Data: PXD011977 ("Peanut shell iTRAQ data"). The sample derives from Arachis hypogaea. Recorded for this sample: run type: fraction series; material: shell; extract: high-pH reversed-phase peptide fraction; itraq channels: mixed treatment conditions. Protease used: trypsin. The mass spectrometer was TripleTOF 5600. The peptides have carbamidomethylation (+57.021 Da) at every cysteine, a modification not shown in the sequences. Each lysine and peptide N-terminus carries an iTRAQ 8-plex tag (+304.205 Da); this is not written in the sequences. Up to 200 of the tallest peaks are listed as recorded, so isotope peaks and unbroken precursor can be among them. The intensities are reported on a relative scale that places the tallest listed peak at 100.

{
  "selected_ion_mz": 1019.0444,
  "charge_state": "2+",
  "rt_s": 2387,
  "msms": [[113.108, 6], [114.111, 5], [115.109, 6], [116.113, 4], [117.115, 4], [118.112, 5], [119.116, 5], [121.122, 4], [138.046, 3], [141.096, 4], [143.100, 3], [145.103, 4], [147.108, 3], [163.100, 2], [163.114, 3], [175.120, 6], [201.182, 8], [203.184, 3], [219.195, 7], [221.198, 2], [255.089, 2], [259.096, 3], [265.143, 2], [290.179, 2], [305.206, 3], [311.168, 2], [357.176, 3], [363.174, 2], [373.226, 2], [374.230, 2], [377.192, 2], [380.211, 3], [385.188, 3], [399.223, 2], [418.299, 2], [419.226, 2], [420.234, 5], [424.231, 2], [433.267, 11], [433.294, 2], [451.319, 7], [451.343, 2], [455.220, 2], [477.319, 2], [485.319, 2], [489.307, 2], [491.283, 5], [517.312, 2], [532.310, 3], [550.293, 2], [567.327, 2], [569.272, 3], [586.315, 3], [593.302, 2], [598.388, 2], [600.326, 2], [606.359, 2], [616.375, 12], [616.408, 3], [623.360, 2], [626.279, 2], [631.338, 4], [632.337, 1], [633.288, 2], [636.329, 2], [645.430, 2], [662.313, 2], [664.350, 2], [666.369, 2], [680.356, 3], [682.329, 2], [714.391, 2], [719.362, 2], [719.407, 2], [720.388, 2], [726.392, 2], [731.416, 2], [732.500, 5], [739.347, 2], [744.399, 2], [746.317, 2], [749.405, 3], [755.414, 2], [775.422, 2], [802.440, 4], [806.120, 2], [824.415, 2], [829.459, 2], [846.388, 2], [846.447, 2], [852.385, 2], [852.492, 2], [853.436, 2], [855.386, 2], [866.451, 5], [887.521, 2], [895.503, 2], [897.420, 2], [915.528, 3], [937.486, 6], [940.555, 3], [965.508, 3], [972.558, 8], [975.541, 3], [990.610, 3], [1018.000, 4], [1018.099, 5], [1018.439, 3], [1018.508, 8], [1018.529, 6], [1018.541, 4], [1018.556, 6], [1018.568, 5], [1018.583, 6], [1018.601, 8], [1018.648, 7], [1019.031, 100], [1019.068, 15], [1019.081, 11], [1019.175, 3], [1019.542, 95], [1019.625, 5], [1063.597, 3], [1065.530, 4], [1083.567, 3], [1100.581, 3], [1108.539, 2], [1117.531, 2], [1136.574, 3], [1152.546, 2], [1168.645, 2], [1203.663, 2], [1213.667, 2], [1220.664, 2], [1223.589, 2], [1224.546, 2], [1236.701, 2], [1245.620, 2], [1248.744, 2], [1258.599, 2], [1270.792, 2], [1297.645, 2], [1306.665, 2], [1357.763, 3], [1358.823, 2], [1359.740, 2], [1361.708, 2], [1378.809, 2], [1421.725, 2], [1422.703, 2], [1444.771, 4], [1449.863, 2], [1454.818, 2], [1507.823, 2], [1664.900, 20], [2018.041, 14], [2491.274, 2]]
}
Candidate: QCSSGLQAVADVAASIR
How sure: firm
Modifications: only the fixed ones
Calculated mass: 2036.0627 Da
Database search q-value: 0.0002
Observed mass: 2036.074 Da
Residues whose order the peaks leave open: S4-G5, A13-I16
Fragment assignments: 616.375 is y6, 433.267 is b1, 972.558 is y10, 175.120 is y1, 113.108 is reporter ion, 937.486 is b6, 115.109 is reporter ion, 118.112 is reporter ion, 119.116 is reporter ion, 114.111 is reporter ion, 116.113 is reporter ion, 802.440 is y8, 1065.530 is b7, 117.115 is reporter ion, 121.122 is reporter ion, 1444.771 is y15, 357.176 is int(AVAD), 1357.763 is y14, 1136.574 is b8, 1083.567 is y11-NH3, 593.302 is b2, 1213.667 is y12, 1421.725 is b11, 731.416 is y7, 517.312 is y5, 1306.665 is b10, 662.313 is b3-H2O, 714.391 is y7-NH3